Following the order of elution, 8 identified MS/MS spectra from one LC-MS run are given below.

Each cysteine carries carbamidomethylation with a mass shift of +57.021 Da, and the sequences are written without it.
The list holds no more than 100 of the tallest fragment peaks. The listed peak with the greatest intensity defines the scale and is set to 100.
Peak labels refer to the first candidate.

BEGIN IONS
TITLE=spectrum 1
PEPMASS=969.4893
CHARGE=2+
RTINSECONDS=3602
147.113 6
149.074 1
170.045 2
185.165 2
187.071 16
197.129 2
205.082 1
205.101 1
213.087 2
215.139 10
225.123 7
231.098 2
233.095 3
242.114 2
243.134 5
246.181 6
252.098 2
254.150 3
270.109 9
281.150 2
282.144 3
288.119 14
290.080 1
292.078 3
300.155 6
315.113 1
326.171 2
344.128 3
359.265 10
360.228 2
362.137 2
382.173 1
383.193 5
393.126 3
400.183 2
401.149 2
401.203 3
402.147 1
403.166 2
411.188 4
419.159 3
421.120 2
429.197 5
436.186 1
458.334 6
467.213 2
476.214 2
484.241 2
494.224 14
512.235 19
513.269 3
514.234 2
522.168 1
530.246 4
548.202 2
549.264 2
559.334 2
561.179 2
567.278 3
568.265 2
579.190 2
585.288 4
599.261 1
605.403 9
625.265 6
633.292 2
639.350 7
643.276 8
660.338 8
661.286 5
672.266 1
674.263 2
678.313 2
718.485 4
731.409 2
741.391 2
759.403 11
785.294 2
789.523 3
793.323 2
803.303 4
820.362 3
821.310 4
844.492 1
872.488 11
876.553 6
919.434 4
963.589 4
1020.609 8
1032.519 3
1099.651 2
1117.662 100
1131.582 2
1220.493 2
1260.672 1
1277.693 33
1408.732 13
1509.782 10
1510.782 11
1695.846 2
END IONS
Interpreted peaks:
* 147.113 = y1+
* 246.181 = y2+
* 359.265 = y3+
* 458.334 = y4+
* 605.403 = y5+
* 718.485 = y6+
* 789.523 = y7+
* 876.553 = y8+
* 963.589 = y9+
* 1020.609 = y10+
* 1117.662 = y11+
* 559.334 = y11++
* 1277.693 = y12+
* 639.350 = y12++
* 1408.732 = y13+
* 1509.782 = y14+
* 1695.846 = y16+
* 243.134 = b2+
* 300.155 = b3+
* 429.197 = b4+
* 530.246 = b5+
* 661.286 = b6+
* 821.310 = b7+
* 1220.493 = b12+
* 1099.651 = y11-H2O+
* 1260.672 = y12-NH3+
* 225.123 = b2-H2O+
* 282.144 = b3-H2O+
* 411.188 = b4-H2O+
* 512.235 = b5-H2O+
* 643.276 = b6-H2O+
* 803.303 = b7-H2O+
* 215.139 = a2+
* 401.203 = a4+
* 633.292 = a6+
* 793.323 = a7+
* 187.071 = int(GE)
* 205.101 = int(TM-CO)
* 213.087 = int(ET-H2O)
* 231.098 = int(ET)
* 233.095 = int(TM)
* 242.114 = int(PGS)
* 270.109 = int(GET-H2O)
* 288.119 = int(GET)
* 292.078 = int(MC)
* 315.113 = int(CPG)
* 344.128 = int(ETM-H2O)
* 360.228 = int(LFV)
* 362.137 = int(ETM)
* 393.126 = int(TMC)
* 400.183 = int(PGSSA)
* 402.147 = int(CPGS)
* 419.159 = int(GETM)
* 513.269 = int(PGSSAL)
* 522.168 = int(ETMC)
* 1510.782 = y14+ isotope
Rank 1: ELGETMCPGSSALFVLVK
Match probability: 99%
Next best: none found
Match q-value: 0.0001
From protein: Sll1106 protein (sll1106, P74720)
Location: 106-123
Stretches of unproven order: E1-L2

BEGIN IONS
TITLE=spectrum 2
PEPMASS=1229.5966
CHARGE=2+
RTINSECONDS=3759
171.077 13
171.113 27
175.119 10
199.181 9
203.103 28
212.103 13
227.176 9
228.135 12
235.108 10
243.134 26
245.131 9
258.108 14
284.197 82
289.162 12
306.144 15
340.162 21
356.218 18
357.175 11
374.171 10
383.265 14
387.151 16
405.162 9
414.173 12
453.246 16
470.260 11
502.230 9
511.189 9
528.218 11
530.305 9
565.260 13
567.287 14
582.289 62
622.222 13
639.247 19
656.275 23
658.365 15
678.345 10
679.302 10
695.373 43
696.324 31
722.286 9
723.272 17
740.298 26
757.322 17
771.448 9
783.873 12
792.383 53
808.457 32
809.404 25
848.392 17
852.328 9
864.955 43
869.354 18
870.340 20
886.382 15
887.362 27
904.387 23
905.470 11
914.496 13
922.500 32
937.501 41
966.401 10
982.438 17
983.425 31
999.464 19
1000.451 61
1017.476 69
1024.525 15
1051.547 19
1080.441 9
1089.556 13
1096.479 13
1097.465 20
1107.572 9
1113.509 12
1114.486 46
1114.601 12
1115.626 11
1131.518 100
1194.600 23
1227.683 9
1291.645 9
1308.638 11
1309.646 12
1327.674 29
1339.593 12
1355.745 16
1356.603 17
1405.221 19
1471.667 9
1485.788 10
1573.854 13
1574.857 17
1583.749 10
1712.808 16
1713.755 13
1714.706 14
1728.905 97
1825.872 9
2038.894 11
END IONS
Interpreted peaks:
* 203.103 = y2+
* 1327.674 = y13+
* 414.173 = b5+
* 528.218 = b6+
* 656.275 = b7+
* 757.322 = b8+
* 904.387 = b9+
* 1017.476 = b10+
* 1131.518 = b11+
* 1583.749 = b16+
* 1712.808 = b17+
* 1825.872 = b18+
* 511.189 = b6-NH3+
* 639.247 = b7-NH3+
* 740.298 = b8-NH3+
* 886.382 = b9-H2O+
* 887.362 = b9-NH3+
* 999.464 = b10-H2O+
* 1000.451 = b10-NH3+
* 1113.509 = b11-H2O+
* 1114.486 = b11-NH3+
* 1339.593 = b14-NH3+
* 340.162 = int(NPGA)
* 356.218 = int(LEL)
* 357.175 = int(NLE)
* 405.162 = int(ESTS)
* 453.246 = int(PGANL)
* 470.260 = int(NLEL)
* 582.289 = int(PGANLE)
Rank 1: NAGGNNQTFINPGANLELIESTSP
Match probability: 99%
Next best: none found
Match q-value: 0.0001
From protein: Sll1837 protein (sll1837, P73107)
Location: 122-145
Stretches of unproven order: N1-N5, P12-L16, I19-T22, S23-P24

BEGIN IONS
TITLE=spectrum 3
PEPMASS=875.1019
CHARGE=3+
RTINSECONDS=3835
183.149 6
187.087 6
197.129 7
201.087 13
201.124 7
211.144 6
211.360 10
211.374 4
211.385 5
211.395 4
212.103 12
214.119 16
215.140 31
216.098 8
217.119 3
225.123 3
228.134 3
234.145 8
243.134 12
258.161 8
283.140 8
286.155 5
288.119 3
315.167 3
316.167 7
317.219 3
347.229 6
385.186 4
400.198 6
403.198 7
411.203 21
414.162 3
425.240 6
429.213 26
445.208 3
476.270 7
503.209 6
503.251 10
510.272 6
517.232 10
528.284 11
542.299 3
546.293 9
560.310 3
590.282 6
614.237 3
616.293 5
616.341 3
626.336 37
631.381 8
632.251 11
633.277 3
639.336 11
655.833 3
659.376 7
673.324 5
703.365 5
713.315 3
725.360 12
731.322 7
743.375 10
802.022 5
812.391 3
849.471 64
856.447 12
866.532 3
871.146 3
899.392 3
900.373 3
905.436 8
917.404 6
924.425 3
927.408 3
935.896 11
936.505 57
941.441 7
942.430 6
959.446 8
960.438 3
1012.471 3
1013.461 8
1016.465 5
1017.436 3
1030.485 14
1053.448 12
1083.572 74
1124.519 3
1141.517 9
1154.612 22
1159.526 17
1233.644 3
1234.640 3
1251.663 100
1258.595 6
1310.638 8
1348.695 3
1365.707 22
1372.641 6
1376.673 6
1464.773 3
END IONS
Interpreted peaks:
* 234.145 = y2+
* 347.229 = y3+
* 476.270 = y4+
* 639.336 = y5+
* 849.471 = y7+
* 425.240 = y7++
* 936.505 = y8+
* 1083.572 = y9+
* 1154.612 = y10+
* 1251.663 = y11+
* 626.336 = y11++
* 1365.707 = y12+
* 1464.773 = y13+
* 243.134 = b2+
* 429.213 = b3+
* 528.284 = b4+
* 743.375 = b6+
* 959.446 = b8+
* 1030.485 = b9+
* 1159.526 = b10+
* 1258.595 = b11+
* 1372.641 = b12+
* 217.119 = y2-NH3+
* 1233.644 = y11-H2O+
* 1234.640 = y11-NH3+
* 225.123 = b2-H2O+
* 411.203 = b3-H2O+
* 510.272 = b4-H2O+
* 725.360 = b6-H2O+
* 812.391 = b7-H2O+
* 941.441 = b8-H2O+
* 942.430 = b8-NH3+
* 1012.471 = b9-H2O+
* 1013.461 = b9-NH3+
* 1141.517 = b10-H2O+
* 215.140 = a2+
* 183.149 = int(PL-CO)
* 201.087 = int(EA)
* 201.124 = int(LS)
* 211.144 = int(PL)
* 212.103 = int(NP)
* 214.119 = int(VN)
* 216.098 = int(NT)
* 258.161 = int(WV-CO)
* 283.140 = int(NPA)
* 286.155 = int(WV)
* 288.119 = int(SEA)
* 315.167 = int(VNT)
* 316.167 = int(PAF)
* 400.198 = int(WVN)
* 403.198 = int(PAFS)
* 503.251 = int(PLYE)
* 703.365 = int(PLYELS)
Rank 1: EIWVNTSEAEVNPAFSPLYELSK
Match probability: 99%
Next best: none found
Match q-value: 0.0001
From protein: Monoglucosyldiacylglycerol epimerase (MgdE, P74167)
Location: 302-324
Stretches of unproven order: E1-I2, N5-T6, S7-E8, P17-L18, S22-K23

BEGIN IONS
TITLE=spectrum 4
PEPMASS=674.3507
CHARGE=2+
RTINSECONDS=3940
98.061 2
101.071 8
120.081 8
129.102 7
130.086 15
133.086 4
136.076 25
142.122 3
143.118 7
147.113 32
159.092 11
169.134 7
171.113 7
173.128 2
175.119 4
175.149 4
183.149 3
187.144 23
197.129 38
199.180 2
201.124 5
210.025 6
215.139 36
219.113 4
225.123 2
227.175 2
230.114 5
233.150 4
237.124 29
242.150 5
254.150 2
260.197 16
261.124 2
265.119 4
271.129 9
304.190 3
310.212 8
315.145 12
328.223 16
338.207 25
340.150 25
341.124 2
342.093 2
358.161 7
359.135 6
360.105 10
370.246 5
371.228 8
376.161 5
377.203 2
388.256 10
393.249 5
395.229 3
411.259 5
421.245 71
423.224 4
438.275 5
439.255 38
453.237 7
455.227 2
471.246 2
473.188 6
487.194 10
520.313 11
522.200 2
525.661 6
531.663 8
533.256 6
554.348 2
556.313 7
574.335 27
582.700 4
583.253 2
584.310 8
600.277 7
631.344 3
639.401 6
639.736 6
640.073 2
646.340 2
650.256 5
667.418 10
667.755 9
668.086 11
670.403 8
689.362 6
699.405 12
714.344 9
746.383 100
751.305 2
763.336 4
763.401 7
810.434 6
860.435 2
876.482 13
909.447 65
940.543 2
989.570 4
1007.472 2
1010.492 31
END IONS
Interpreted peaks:
* 147.113 = y1+
* 260.197 = y2+
* 388.256 = y3+
* 574.335 = y4+
* 689.362 = y5+
* 746.383 = y6+
* 909.447 = y7+
* 455.227 = y7++
* 1010.492 = y8+
* 225.123 = b2+
* 338.207 = b3+
* 439.255 = b4+
* 129.102 = y1-H2O+
* 130.086 = y1-NH3+
* 370.246 = y3-H2O+
* 371.228 = y3-NH3+
* 421.245 = b4-H2O+
* 584.310 = b5-H2O+
* 197.129 = a2+
* 310.212 = a3+
* 411.259 = a4+
* 187.144 = int(LT-CO)
* 199.180 = int(IL-CO)
* 215.139 = int(LT)
* 227.175 = int(IL)
* 237.124 = int(TY-CO)
* 242.150 = int(QI)
* 265.119 = int(TY)
* 315.145 = int(WQ)
* 328.223 = int(ILT)
* 359.135 = int(GDW)
* 487.194 = int(GDWQ)
* 522.200 = int(YGDW)
* 101.071 = imm. Q
* 136.076 = imm. Y
* 159.092 = imm. W
Rank 1: (pyro)-QILTYGDWQIK
Match probability: 99%
Next best: none found
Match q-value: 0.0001
From protein: Squalene-hopene-cyclase (shc, P73914)
Location: 352-362
Stretches of unproven order: Q1-I2

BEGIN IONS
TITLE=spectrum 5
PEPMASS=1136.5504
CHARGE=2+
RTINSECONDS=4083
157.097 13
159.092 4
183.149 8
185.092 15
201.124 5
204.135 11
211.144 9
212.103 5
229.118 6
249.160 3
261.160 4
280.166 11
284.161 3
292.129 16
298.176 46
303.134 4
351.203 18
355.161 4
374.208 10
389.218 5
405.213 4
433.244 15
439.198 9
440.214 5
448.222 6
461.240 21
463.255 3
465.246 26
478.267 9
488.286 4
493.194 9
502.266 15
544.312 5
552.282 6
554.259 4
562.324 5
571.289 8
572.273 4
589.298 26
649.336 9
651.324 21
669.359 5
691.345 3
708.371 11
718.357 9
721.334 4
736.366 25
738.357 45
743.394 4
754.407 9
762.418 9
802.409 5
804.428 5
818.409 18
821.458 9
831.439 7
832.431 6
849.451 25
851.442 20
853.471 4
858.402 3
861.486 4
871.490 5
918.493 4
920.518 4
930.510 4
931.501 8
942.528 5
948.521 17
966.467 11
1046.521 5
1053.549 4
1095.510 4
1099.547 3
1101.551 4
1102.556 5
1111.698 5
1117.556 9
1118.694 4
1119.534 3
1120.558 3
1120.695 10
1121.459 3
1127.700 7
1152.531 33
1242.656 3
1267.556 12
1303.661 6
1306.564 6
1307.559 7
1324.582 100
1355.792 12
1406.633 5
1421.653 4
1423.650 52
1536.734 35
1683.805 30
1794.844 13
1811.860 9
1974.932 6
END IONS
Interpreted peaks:
* 204.135 = y2+
* 351.203 = y3+
* 465.246 = y4+
* 651.324 = y5+
* 738.357 = y6+
* 851.442 = y7+
* 966.467 = y8+
* 1095.510 = y9+
* 1152.531 = y10+
* 1267.556 = y11+
* 1324.582 = y12+
* 1423.650 = y13+
* 1536.734 = y14+
* 1683.805 = y15+
* 1811.860 = y16+
* 1974.932 = y17+
* 185.092 = b2+
* 298.176 = b3+
* 461.240 = b4+
* 589.298 = b5+
* 736.366 = b6+
* 849.451 = b7+
* 948.521 = b8+
* 1120.558 = b10+
* 1421.653 = b13+
* 448.222 = y4-NH3+
* 721.334 = y6-NH3+
* 1306.564 = y12-H2O+
* 1307.559 = y12-NH3+
* 1406.633 = y13-NH3+
* 1794.844 = y16-NH3+
* 280.166 = b3-H2O+
* 571.289 = b5-H2O+
* 572.273 = b5-NH3+
* 718.357 = b6-H2O+
* 831.439 = b7-H2O+
* 832.431 = b7-NH3+
* 930.510 = b8-H2O+
* 931.501 = b8-NH3+
* 1102.556 = b10-H2O+
* 157.097 = a2+
* 433.244 = a4+
* 708.371 = a6+
* 821.458 = a7+
* 920.518 = a8+
* 183.149 = int(PL-CO)
* 201.124 = int(IS)
* 211.144 = int(PL)
* 261.160 = int(FL)
* 292.129 = int(YQ)
* 374.208 = int(PLY)
* 389.218 = int(QFL)
* 405.213 = int(LYQ)
* 439.198 = int(YQF)
* 488.286 = int(QFLV)
* 502.266 = int(PLYQ)
* 552.282 = int(LYQF)
* 649.336 = int(PLYQF)
* 762.418 = int(PLYQFL)
* 159.092 = imm. W
Rank 1: SPLYQFLVGDGEDISWNFGK
Match probability: 99%
Next best: none found
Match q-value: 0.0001
From protein: Hydroperoxy fatty acid reductase Gpx2 (gpx2, P73824)
Location: 102-121
Stretches of unproven order: S1-P2, G19-K20
Probably co-isolated: DLVNDVAMQIAACPNVEYVSVADIPQEM(ox)VAK/3 at m/z 1135.88, with b2+ 229.118, y7+ 818.409, b8+ 858.402, y9+ 1046.521, b10+ 1099.547, y10+ 1117.556, y12+ 1303.661

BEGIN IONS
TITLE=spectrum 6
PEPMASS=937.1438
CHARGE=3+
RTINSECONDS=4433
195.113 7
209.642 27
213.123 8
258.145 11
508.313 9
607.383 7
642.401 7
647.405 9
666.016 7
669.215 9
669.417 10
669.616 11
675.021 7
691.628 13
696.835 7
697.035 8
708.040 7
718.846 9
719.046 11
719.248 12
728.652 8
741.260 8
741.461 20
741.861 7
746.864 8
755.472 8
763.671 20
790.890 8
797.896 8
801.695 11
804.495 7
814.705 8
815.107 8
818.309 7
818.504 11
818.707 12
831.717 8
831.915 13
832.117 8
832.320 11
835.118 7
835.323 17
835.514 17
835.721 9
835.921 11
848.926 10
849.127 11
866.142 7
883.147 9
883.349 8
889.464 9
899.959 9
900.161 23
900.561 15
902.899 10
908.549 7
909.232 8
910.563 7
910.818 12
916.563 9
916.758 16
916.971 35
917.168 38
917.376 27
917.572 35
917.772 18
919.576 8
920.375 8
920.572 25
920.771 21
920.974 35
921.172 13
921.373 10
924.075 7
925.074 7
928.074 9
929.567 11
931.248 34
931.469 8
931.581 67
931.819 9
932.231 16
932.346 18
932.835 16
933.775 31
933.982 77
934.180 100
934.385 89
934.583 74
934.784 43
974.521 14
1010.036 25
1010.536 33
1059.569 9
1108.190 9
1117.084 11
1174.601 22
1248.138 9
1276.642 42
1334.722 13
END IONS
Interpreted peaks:
* 508.313 = y4+
* 607.383 = y5+
* 1334.722 = y11+
* 889.464 = y15++
* 974.521 = y17++
* 1010.036 = y18++
* 1059.569 = y19++
* 1117.084 = y20++
* 1174.601 = y21++
* 1248.138 = y22++
* 1276.642 = y23++
* 258.145 = b3+
* 931.469 = parent-NH3+++
* 1010.536 = y18++ isotope
Rank 1: TGVGFDDVAGIDEAKEELQEVVTFLK
Match probability: 90%
Next best: none found
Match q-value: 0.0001
From protein: ATP-dependent zinc metalloprotease FtsH 1 (ftsH1, P73179)
Location: 206-231
Stretches of unproven order: T1-V3, G10-I11, D12-K15, E16-V21, T23-K26

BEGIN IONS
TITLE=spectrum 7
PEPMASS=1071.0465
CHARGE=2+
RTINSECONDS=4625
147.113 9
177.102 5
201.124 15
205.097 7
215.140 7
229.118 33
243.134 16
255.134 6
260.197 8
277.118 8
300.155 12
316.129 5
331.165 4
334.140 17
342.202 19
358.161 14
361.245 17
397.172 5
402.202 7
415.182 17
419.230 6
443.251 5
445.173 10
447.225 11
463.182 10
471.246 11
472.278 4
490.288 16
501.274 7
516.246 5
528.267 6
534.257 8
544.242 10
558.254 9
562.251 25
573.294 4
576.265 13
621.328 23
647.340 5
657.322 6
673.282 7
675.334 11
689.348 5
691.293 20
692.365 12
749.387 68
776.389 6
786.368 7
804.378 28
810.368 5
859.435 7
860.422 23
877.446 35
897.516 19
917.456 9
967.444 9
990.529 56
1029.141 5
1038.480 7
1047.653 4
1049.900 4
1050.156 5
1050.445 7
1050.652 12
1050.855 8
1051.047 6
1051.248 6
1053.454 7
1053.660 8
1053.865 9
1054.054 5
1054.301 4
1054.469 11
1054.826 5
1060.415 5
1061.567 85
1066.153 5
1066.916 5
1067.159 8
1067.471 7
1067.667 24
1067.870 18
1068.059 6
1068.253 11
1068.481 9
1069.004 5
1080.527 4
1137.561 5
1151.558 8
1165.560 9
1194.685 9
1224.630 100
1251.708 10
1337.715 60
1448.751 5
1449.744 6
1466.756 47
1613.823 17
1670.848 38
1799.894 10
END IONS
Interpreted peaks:
* 147.113 = y1+
* 260.197 = y2+
* 361.245 = y3+
* 490.288 = y4+
* 621.328 = y5+
* 692.365 = y6+
* 749.387 = y7+
* 877.446 = y8+
* 990.529 = y9+
* 1061.567 = y10+
* 1224.630 = y11+
* 1337.715 = y12+
* 1466.756 = y13+
* 1613.823 = y14+
* 1670.848 = y15+
* 1799.894 = y16+
* 229.118 = b2+
* 342.202 = b3+
* 471.246 = b4+
* 528.267 = b5+
* 675.334 = b6+
* 804.378 = b7+
* 917.456 = b8+
* 1080.527 = b9+
* 1151.558 = b10+
* 472.278 = y4-H2O+
* 859.435 = y8-H2O+
* 860.422 = y8-NH3+
* 1448.751 = y13-H2O+
* 657.322 = b6-H2O+
* 786.368 = b7-H2O+
* 201.124 = a2+
* 443.251 = a4+
* 647.340 = a6+
* 776.389 = a7+
* 177.102 = int(GF-CO)
* 205.097 = int(GF)
* 215.140 = int(TL)
* 243.134 = int(IE)
* 277.118 = int(FE)
* 300.155 = int(IEG)
* 316.129 = int(EGF-H2O)
* 334.140 = int(EGF)
* 358.161 = int(DIE)
* 415.182 = int(DIEG)
* 447.225 = int(IEGF)
* 463.182 = int(EGFE)
* 1449.744 = y13-H2O+ isotope
Rank 1: IDIEGFELYALQGAMETLK
Match probability: 99%
Next best: none found
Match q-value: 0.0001
From protein: Sll1456 protein (sll1456, P73445)
Location: 237-255
Stretches of unproven order: I1-D2

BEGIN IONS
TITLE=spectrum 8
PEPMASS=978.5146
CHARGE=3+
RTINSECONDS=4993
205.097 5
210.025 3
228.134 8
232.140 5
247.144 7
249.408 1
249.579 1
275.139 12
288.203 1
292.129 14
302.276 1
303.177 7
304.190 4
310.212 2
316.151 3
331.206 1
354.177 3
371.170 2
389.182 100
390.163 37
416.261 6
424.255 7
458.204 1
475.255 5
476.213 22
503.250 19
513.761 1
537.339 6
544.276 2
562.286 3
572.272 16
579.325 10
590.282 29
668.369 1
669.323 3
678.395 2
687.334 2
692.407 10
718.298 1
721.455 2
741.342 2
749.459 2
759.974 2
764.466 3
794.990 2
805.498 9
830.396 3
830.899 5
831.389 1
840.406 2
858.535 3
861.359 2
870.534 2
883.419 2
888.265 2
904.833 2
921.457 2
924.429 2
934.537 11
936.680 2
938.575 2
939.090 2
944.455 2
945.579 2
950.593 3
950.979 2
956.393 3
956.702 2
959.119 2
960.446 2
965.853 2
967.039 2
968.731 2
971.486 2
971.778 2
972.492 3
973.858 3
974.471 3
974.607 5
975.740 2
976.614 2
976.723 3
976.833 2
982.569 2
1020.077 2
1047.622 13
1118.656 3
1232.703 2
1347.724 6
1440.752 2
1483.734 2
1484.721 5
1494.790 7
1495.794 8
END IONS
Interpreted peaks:
* 232.140 = y2+
* 303.177 = y3+
* 416.261 = y4+
* 579.325 = y5+
* 692.407 = y6+
* 805.498 = y7+
* 934.537 = y8+
* 1047.622 = y9+
* 1118.656 = y10+
* 1232.703 = y11+
* 1347.724 = y12+
* 1494.790 = y13+
* 228.134 = b2+
* 424.255 = b4+
* 537.339 = b5+
* 764.466 = b7+
* 310.212 = int(PVI)
* 1495.794 = y13+ isotope
Rank 1: VQPVINIDGSDSTIFDNALELLYLAGR
Match probability: 99%
Next best: none found
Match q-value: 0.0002
From protein: Ferredoxin-dependent glutamate synthase 1 (gltB, P55037)
Location: 307-333
Stretches of unproven order: V1-Q2, P3-V4, N6-I7, D8-I14, G26-R27

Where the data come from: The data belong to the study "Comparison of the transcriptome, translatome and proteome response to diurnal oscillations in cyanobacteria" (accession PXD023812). Taxonomy: Synechocystis sp. PCC 6803 substr. GT-I. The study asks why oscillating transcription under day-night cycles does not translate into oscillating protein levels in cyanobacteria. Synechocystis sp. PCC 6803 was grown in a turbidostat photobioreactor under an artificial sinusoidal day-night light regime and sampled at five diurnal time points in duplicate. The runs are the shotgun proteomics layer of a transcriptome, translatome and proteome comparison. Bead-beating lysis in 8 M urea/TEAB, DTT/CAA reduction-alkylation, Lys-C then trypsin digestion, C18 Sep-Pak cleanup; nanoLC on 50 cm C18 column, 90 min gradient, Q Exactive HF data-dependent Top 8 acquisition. Recorded for this sample: strain: PCC 6803 substrain GT-I; material: cells; medium: BG-11; setting: turbidostat photobioreactor, artificial day-night light regime, 7% CO2. Digestion was done with trypsin. Mass spectrometer: Q Exactive HF. Fragmentation method: HCD.